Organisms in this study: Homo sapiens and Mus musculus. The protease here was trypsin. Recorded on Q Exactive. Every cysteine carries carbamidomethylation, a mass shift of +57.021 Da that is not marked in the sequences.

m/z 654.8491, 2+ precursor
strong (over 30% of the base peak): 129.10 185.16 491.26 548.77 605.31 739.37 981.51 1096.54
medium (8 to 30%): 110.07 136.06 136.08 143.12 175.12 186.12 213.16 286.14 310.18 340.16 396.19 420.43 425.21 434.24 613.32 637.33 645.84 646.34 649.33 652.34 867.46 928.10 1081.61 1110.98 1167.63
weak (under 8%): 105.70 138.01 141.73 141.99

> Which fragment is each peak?
175.12 [y1 +R], 425.21 [y3 +SY], 652.34 [y5 +QV], 739.37 [y6 +S], 434.24 [y7²⁺ +K], 981.51 [y9 +GG], 491.26 [y9²⁺], 1096.54 [y10 +D], 548.77 [y10²⁺], 605.31 [y11²⁺ +L], 213.16 [b2 +VL], 310.18 [b3-H2O], 185.16 [a2], 645.84 [p-H2O²⁺], 186.12 [int(GK)], 286.14 [int(LDG)], 136.08 [imm(Y)], 646.34 [p-H2O²⁺+i]

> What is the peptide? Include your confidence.
VLDGGKSQVSYR, 99%

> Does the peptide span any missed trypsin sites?
n = 1; after K6.

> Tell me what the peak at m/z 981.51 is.
The identity of the m/z 981.51 peak is y9: the last 9 residues (GGKSQVSYR), charge 1+.

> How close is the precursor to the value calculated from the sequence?
Calculated m/z: 654.8490; error: +0.2 ppm.